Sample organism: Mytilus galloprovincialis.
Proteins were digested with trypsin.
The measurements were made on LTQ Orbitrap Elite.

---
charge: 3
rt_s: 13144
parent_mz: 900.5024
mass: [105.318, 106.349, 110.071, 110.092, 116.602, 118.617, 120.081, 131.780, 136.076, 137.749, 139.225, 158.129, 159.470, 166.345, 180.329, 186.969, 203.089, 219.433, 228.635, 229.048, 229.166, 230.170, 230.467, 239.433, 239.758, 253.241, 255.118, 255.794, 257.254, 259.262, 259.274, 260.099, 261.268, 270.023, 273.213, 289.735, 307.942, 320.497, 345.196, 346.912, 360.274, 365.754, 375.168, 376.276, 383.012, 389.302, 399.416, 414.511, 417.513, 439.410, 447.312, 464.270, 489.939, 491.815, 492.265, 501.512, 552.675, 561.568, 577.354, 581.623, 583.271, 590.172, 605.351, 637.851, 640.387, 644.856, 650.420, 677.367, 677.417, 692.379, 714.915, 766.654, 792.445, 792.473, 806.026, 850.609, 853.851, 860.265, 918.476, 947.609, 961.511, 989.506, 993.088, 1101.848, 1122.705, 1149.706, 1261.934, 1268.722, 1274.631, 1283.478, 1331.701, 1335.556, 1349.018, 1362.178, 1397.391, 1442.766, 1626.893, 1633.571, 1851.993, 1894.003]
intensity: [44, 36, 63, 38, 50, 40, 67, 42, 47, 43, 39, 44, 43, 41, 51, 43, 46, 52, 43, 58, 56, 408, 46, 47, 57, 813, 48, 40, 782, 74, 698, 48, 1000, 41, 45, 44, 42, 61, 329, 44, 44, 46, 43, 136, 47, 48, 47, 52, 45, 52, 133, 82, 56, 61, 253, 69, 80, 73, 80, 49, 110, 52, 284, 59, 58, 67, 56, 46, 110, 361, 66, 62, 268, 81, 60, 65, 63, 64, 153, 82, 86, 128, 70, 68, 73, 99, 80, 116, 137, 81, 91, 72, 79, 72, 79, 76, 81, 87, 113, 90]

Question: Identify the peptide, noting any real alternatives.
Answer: [+229.1629]-DFLSPEALGDLYK[+229.1629]DMVAK[+229.1629], probability 99%

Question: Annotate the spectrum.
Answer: 120.081 -> Imm-F, 136.076 -> Imm-Y, 230.170 -> tag ion, 345.196 -> b1, 376.276 -> y1, 447.312 -> y2, 464.270 -> a2, 492.265 -> b2, 577.354 -> a3, 583.271 -> internal PEALGD, 605.351 -> b3, 677.417 -> y4, 692.379 -> b4, 792.445 -> y5, 918.476 -> b6, 961.511 -> a7, 989.506 -> b7, 1149.706 -> y6, 1274.631 -> b10

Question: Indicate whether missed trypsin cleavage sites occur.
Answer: After K13; 1 in total.